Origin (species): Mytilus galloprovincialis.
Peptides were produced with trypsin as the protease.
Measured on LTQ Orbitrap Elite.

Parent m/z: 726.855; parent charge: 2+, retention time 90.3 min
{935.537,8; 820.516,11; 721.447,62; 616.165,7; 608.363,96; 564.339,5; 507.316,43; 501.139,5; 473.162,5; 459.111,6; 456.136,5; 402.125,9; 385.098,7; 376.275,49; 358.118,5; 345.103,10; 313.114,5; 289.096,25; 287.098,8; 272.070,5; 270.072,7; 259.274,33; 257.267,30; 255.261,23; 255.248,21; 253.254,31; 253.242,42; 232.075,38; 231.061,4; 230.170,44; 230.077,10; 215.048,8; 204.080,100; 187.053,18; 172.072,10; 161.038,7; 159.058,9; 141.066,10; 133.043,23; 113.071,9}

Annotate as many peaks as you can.
  133.043 a1
  172.072 int. GN
  204.080 a2
  230.077 int. ND
  230.170 intact tag
  231.061 int. DD
  232.075 b2
  287.098 int. GND
  289.096 b3
  345.103 int. NDD
  376.275 y1
  402.125 int. GNDD
  501.139 b5-NH3
  507.316 y2
  608.363 y3
  616.165 b6-NH3
  721.447 y4
  820.516 y5
  935.537 y6

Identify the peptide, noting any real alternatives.
C[Carbamidomethyl]AGNDDVITMK[TMT6plex] [99%]

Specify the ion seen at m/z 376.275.
Assignment for m/z 376.275: y1, i.e. the last residue (K), charge 1+.

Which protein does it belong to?
DNA sliding clamp PCNA (MGAL_10B035021, A0A8B6DWP9), residues 81 to 91.

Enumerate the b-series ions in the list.
b2 and b3.